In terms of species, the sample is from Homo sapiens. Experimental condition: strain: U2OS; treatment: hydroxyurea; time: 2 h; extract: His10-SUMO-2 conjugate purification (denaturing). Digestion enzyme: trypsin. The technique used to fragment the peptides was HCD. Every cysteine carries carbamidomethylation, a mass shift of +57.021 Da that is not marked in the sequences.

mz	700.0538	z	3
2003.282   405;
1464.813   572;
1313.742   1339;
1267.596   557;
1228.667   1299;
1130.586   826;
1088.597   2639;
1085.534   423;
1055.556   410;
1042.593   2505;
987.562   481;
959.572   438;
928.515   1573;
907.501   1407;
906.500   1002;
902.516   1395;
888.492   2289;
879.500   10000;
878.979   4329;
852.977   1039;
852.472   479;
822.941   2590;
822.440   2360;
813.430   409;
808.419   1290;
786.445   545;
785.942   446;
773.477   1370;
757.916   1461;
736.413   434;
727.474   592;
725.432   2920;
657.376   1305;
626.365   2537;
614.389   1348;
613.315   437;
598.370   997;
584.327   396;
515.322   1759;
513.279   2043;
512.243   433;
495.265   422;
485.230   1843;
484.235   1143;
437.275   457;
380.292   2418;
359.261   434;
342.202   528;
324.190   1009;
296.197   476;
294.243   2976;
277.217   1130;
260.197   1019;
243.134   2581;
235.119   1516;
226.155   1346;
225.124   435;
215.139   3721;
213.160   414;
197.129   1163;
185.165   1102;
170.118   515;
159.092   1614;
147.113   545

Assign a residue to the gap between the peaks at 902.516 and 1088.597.
Taking the difference yields 186.081, in agreement with tryptophan (W), residue mass 186.079.

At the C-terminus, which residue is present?
Lysine, i.e. K.

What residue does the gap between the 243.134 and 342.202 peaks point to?
The residue mass of valine (V) is 99.068, which matches the gap of 99.068.

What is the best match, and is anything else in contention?
ELVLESNPKWEALTEVLK (0.99)

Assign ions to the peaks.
{"y_1": 147.11, "W immonium": 159.09, "a_2": 215.14, "b_2-H2O": 225.12, "b_2": 243.13, "y_2": 260.20, "b_3-H2O": 324.19, "b_3": 342.20, "y_3": 359.26, "b_4-H2O": 437.28, "b_5": 584.33, "y_11++": 657.38, "y_13++": 757.92, "y_7": 773.48, "y_14-H2O++": 813.43, "y_14++": 822.44, "y_14++ M+1": 822.94, "y_15++": 878.98, "y_8": 902.52, "y_16++": 928.52, "y_9": 1088.60, "y_11": 1313.74}